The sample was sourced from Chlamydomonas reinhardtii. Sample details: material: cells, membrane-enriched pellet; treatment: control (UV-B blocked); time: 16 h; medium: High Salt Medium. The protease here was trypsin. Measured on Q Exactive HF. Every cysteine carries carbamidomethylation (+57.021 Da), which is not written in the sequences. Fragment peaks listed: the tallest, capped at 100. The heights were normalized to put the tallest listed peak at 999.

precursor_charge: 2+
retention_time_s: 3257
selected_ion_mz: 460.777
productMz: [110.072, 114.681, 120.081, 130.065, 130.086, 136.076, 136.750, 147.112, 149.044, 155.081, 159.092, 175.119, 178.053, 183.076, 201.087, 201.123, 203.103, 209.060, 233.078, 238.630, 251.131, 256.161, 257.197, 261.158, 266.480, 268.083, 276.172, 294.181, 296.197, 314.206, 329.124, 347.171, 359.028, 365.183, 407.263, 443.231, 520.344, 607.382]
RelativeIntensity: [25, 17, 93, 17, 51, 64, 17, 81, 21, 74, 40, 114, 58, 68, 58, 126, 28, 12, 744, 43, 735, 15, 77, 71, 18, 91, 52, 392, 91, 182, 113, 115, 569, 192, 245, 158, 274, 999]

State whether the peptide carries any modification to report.
Modifications to report: none.

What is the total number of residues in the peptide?
Number of residues: 8.

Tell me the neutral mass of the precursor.
With 1.00728 as the proton mass, (m/z − 1.00728) × 2 = 919.539 Da.

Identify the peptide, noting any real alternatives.
EAISLLFK
Certainty: 99%

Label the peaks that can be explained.
y5 = 607.382; y2 = 294.181; y4 = 520.344; y3 = 407.263; internal ISL = 314.206; immonium F = 120.081; internal ISL-H2O = 296.197; y1 = 147.112; b2-H2O = 183.076; b2 = 201.087; y2-H2O = 276.172; y1-NH3 = 130.086

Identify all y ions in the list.
y1, y2, y3, y4 and y5.

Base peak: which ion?
The peak at m/z 607.382 is the ion y5, which here means the last 5 residues (SLLFK), charge 1+.